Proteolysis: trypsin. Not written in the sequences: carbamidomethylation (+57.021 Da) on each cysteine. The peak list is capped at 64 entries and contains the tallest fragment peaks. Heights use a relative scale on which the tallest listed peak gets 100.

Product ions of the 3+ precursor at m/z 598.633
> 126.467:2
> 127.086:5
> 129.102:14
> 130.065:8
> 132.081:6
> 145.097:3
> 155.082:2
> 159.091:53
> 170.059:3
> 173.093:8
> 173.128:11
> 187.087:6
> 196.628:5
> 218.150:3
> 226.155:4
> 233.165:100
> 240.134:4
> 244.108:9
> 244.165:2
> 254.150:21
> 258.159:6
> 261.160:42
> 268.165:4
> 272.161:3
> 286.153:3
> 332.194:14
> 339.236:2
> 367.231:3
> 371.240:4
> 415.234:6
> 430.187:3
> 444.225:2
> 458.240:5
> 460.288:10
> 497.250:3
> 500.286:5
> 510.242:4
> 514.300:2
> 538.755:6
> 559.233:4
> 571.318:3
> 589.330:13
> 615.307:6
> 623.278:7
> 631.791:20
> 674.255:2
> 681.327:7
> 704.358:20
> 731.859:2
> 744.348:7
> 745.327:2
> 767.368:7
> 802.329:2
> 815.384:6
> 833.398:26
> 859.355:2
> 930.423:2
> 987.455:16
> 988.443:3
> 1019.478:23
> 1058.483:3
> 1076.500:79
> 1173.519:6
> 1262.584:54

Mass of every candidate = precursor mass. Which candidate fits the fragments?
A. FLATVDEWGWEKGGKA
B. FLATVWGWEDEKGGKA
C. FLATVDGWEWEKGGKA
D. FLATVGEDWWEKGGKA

FLATVWGWEDEKGGKA, candidate B.

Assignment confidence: very strong
Assignments: 145.097 is internal AT-CO; 155.082 is internal AT-H2O; 159.091 is immonium W; 173.093 is internal AT; 218.150 is y2; 233.165 is a2; 244.108 is internal WG; 254.150 is internal ATV-H2O; 258.159 is internal VW-CO; 261.160 is b2; 272.161 is internal ATV; 286.153 is internal VW; 332.194 is b3; 371.240 is internal KGGK; 415.234 is b4-H2O; 430.187 is internal WGW; 444.225 is internal TVWG; 458.240 is internal ATVW; 460.288 is y5; 510.242 is y9++; 514.300 is b5-H2O; 538.755 is y10++; 559.233 is internal WGWE; 571.318 is y6-H2O; 589.330 is y6; 623.278 is y11-NH3++; 631.791 is y11++; 681.327 is y12++; 704.358 is y7; 731.859 is b12++; 767.368 is y14++; 815.384 is y8-H2O; 833.398 is y8; 1019.478 is y9; 1058.483 is y10-H2O; 1076.500 is y10; 1262.584 is y11